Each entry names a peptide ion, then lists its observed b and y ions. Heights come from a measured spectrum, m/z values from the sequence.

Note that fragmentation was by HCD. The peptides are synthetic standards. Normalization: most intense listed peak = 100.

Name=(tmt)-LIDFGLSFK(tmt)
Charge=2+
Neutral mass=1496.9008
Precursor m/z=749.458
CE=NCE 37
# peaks
(343.25 72) b(1)
(376.28 32) y(1)
(456.34 31) b(2)
(523.34 24) y(2)
(571.37 100) b(3)
(610.38 40) y(3)
(718.43 17) b(4)
(723.46 11) y(4)
(775.46 24) b(5)
(780.48 33) y(5)
(888.54 21) b(6)
(927.55 61) y(6)
(975.57 15) b(7)
(1042.58 36) y(7)
(1122.64 5) b(8)
(1155.66 32) y(8)

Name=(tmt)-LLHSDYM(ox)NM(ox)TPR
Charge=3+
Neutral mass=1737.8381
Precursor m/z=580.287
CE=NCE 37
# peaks
(175.12 12) y(1)
(272.17 23) y(2)
(297.20 43) b(3)(2+)
(340.72 19) b(4)(2+)
(343.25 32) b(1)
(373.22 10) y(3)
(398.23 100) b(5)(2+)
(456.34 98) b(2)
(479.76 16) b(6)(2+)
(520.25 6) y(4)
(553.28 20) b(7)(2+)
(593.40 19) b(3)
(610.30 6) b(8)(2+)
(634.30 15) y(5)
(680.43 3) b(4)
(781.33 5) y(6)
(795.46 16) b(5)
(944.40 3) y(7)
(958.52 3) b(6)
(1059.42 1) y(8)
(1146.46 2) y(9)

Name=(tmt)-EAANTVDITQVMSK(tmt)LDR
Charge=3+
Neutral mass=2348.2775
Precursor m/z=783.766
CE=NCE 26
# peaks
(175.12 70) y(1)
(290.15 4) y(2)
(359.21 26) b(1)
(403.23 6) y(3)
(424.26 5) y(5)(2+)
(430.25 14) b(2)
(489.78 7) y(6)(2+)
(501.29 16) b(3)
(539.32 7) y(7)(2+)
(603.35 7) y(8)(2+)
(615.33 24) b(4)
(653.87 15) y(9)(2+)
(710.41 80) y(10)(2+)
(716.38 33) b(5)
(767.93 10) y(11)(2+)
(815.45 19) b(6)
(817.46 6) y(12)(2+)
(847.52 12) y(5)
(867.98 7) y(13)(2+)
(925.01 12) y(14)(2+)
(930.47 100) b(7)
(960.52 16) y(15)(2+)
(974.03 10) b(14)(2+)
(978.56 28) y(6)
(996.04 27) y(16)(2+)
(1030.58 6) b(15)(2+)
(1043.56 17) b(8)
(1077.63 19) y(7)
(1088.09 90) b(16)(2+)
(1144.60 11) b(9)
(1205.69 18) y(8)
(1272.66 7) b(10)
(1306.73 27) y(9)
(1371.73 4) b(11)
(1419.82 9) y(10)
(1534.85 13) y(11)
(1633.91 5) y(12)

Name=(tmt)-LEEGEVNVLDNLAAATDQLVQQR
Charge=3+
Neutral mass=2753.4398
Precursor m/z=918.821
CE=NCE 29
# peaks
(175.12 14) y(1)
(303.18 15) y(2)
(343.25 3) b(1)
(431.24 55) y(3)
(443.74 21) y(7)(2+)
(472.30 6) b(2)
(530.30 28) y(4)
(601.34 7) b(3)
(643.39 15) y(5)
(658.36 4) b(4)
(771.45 34) y(6)
(787.40 55) b(5)
(886.47 89) y(7)
(934.99 3) y(17)(2+)
(984.53 1) y(18)(2+)
(987.52 69) y(8)
(1000.51 90) b(7)
(1058.56 82) y(9)
(1099.58 83) b(8)
(1129.60 99) y(10)
(1200.63 100) y(11)
(1212.67 30) b(9)
(1313.72 10) y(12)
(1327.69 25) b(10)
(1427.76 7) y(13)
(1441.74 18) b(11)
(1542.79 13) y(14)
(1554.82 10) b(12)
(1625.86 10) b(13)
(1655.87 3) y(15)
(1696.90 7) b(14)
(1767.93 3) b(15)

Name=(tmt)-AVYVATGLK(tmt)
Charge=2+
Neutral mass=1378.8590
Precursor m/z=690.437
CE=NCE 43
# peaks
(301.21 96) b(1)
(376.28 100) y(1)
(400.28 75) b(2)
(489.36 9) y(2)
(546.38 29) y(3)
(563.34 84) b(3)
(647.43 28) y(4)
(662.41 40) b(4)
(718.47 31) y(5)
(733.44 34) b(5)
(817.53 14) y(6)
(834.49 9) b(6)
(891.51 35) b(7)
(980.60 16) y(7)
(1004.60 24) b(8)
(1079.67 8) y(8)

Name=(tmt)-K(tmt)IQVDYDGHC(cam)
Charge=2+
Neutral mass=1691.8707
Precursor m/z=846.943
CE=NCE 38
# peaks
(179.05 54) y(1)
(316.11 53) y(2)
(373.13 26) y(3)
(488.16 12) y(4)
(521.84 100) b(5)(2+)
(587.43 86) b(1)
(603.37 12) b(6)(2+)
(651.22 9) y(5)
(660.88 85) b(7)(2+)
(689.39 32) b(8)(2+)
(700.51 31) b(2)
(757.92 10) b(9)(2+)
(828.57 32) b(3)
(927.64 10) b(4)
(1042.67 51) b(5)
(1205.73 7) b(6)
(1320.76 29) b(7)
(1377.78 22) b(8)

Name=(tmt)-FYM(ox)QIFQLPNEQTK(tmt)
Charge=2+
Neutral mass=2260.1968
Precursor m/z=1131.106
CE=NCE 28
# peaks
(376.28 20) y(1)
(377.24 13) b(1)
(477.32 13) y(2)
(540.30 13) b(2)
(605.38 17) y(3)
(687.34 7) b(3)
(734.42 3) y(4)
(815.40 10) b(4)
(848.47 3) y(5)
(928.48 23) b(5)
(945.52 100) y(6)
(1058.60 23) y(7)
(1075.55 13) b(6)
(1186.66 13) y(8)
(1203.61 17) b(7)
(1316.69 27) b(8)
(1333.73 17) y(9)

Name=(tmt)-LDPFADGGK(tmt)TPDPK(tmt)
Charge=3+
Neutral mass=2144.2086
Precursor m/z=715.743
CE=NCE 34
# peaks
(343.25 8) b(1)
(376.28 3) y(1)
(458.28 55) b(2)
(473.33 100) y(2)
(629.38 24) y(8)(2+)
(680.39 6) b(9)(2+)
(685.41 6) y(4)
(686.90 2) y(9)(2+)
(702.40 2) b(4)
(722.41 2) y(10)(2+)
(730.91 8) b(10)(2+)
(773.44 1) b(5)
(786.46 3) y(5)
(836.95 44) b(12)(2+)
(844.47 23) y(12)(2+)
(888.47 10) b(6)
(901.99 2) y(13)(2+)

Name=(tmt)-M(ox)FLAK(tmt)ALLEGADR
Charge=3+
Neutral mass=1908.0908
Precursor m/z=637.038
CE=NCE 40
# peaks
(175.12 100) y(1)
(274.13 1) y(5)(2+)
(290.15 3) y(2)
(361.18 2) y(3)
(377.21 5) b(1)
(418.20 48) y(4)
(524.27 2) b(2)
(533.33 6) b(5)(2+)
(547.25 10) y(5)
(568.85 8) b(6)(2+)
(601.36 10) y(9)(2+)
(625.39 8) b(7)(2+)
(636.88 20) y(10)(2+)
(660.33 13) y(6)
(681.93 2) b(8)(2+)
(693.42 15) y(11)(2+)
(766.95 28) y(12)(2+)
(773.42 14) y(7)
(774.96 2) b(10)(2+)
(868.00 2) b(12)(2+)
(1201.71 3) y(9)
(1272.75 7) y(10)

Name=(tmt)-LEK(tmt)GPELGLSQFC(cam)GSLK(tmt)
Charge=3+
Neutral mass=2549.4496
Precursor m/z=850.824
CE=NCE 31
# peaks
(343.25 8) b(1)
(376.28 46) y(1)
(397.23 8) y(5)(2+)
(415.28 12) b(3)(2+)
(443.79 8) b(4)(2+)
(470.76 8) y(6)(2+)
(472.30 12) b(2)
(489.36 21) y(2)
(556.84 54) b(6)(2+)
(576.39 21) y(3)
(613.38 46) b(7)(2+)
(633.41 67) y(4)
(641.89 58) b(8)(2+)
(698.43 92) b(9)(2+)
(741.95 58) b(10)(2+)
(793.44 92) y(5)
(805.98 100) b(11)(2+)
(879.51 67) b(12)(2+)
(886.58 4) b(4)
(940.51 75) y(6)
(959.53 38) b(13)(2+)
(988.04 12) b(14)(2+)
(1031.56 21) b(15)(2+)
(1040.09 12) y(15)(2+)
(1068.57 25) y(7)
(1088.10 17) b(16)(2+)
(1104.61 12) y(16)(2+)
(1112.67 8) b(6)
(1155.60 50) y(8)
(1225.76 8) b(7)
(1268.69 8) y(9)
(1282.78 8) b(8)
(1325.71 25) y(10)
(1395.86 17) b(9)
(1438.79 17) y(11)
(1482.89 8) b(10)
(1610.95 4) b(11)

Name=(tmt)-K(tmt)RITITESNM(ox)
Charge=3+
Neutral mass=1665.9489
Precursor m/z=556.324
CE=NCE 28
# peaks
(166.05 47) y(1)
(280.10 12) y(2)
(367.13 5) y(3)
(428.81 1) b(3)(2+)
(479.33 2) b(4)(2+)
(535.88 5) b(5)(2+)
(586.40 9) b(6)(2+)
(597.22 1) y(5)
(650.92 46) b(7)(2+)
(694.44 43) b(8)(2+)
(751.46 100) b(9)(2+)